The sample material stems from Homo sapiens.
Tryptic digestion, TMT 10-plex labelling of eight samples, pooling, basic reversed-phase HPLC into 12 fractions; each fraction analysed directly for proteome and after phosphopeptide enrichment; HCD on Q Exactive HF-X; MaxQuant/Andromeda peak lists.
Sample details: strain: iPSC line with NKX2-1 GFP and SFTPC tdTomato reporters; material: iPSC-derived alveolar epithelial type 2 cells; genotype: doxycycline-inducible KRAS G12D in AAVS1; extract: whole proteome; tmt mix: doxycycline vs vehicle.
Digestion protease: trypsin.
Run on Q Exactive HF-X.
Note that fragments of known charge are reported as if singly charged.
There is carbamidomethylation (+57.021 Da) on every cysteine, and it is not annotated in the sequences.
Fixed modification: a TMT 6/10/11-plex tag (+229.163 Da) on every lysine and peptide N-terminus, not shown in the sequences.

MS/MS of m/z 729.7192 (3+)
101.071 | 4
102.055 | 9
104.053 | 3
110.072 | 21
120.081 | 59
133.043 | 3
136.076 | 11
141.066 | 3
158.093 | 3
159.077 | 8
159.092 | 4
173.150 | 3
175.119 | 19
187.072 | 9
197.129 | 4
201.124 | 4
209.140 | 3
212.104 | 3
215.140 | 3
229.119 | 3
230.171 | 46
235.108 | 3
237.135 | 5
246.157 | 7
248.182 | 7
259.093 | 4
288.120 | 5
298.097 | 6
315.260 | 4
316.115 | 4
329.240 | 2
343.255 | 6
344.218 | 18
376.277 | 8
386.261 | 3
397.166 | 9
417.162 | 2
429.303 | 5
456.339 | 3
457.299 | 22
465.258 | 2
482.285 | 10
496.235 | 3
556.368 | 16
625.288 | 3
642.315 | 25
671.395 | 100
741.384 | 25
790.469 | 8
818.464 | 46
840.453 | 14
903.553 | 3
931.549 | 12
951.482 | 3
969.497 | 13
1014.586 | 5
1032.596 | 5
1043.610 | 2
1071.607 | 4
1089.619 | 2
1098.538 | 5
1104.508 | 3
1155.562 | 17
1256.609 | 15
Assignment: NLVDFLTGEEVVCHVAR
Assignment confidence: confident
Other possibilities: none
Mods: only the fixed ones; Formula: C93[13C]4H156N25[15N]O29S; Theoretical neutral mass: 2186.1357 Da; Bonds covered: 15 of 16; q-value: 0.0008; Species: Homo sapiens; Stretches of unproven order: H14-V15
Ions assigned:
101.071 | 4 [unassigned]
102.055 | 9 [imm E]
104.053 | 3 [unassigned]
110.072 | 21 [imm H]
120.081 | 59 [imm F]
133.043 | 3 [imm C(cam)]
136.076 | 11 [unassigned]
141.066 | 3 [TG-H2O internal]
158.093 | 3 [y1-NH3]
159.077 | 8 [TG internal]
159.092 | 4 [unassigned]
173.150 | 3 [unassigned]
175.119 | 19 [y1]
187.072 | 9 [GE internal]
197.129 | 4 [LT-H2O internal]
201.124 | 4 [EV-CO internal]
209.140 | 3 [HV-CO internal]
212.104 | 3 [unassigned]
215.140 | 3 [LT internal]
229.119 | 3 [EV internal]
230.171 | 46 [intact tag]
235.108 | 3 [unassigned]
237.135 | 5 [HV internal]
246.157 | 7 [y2]
248.182 | 7 [unassigned]
259.093 | 4 [EE internal]
288.120 | 5 [TGE internal]
298.097 | 6 [CH internal]
315.260 | 4 [unassigned]
316.115 | 4 [GEE internal]
329.240 | 2 [unassigned]
343.255 | 6 [unassigned]
344.218 | 18 [b1]
376.277 | 8 [unassigned]
386.261 | 3 [unassigned]
397.166 | 9 [VCH internal]
417.162 | 2 [TGEE internal]
429.303 | 5 [a2]
456.339 | 3 [unassigned]
457.299 | 22 [b2]
465.258 | 2 [y4-NH3]
482.285 | 10 [y4]
496.235 | 3 [VVCH internal]
556.368 | 16 [b3]
625.288 | 3 [y5-NH3]
642.315 | 25 [y5]
671.395 | 100 [b4]
741.384 | 25 [y6]
790.469 | 8 [a5]
818.464 | 46 [b5]
840.453 | 14 [y7]
903.553 | 3 [a6]
931.549 | 12 [b6]
951.482 | 3 [y8-H2O]
969.497 | 13 [y8]
1014.586 | 5 [b7-H2O]
1032.596 | 5 [b7]
1043.610 | 2 [unassigned]
1071.607 | 4 [b8-H2O]
1089.619 | 2 [b8]
1098.538 | 5 [y9]
1104.508 | 3 [unassigned]
1155.562 | 17 [y10]
1256.609 | 15 [y11]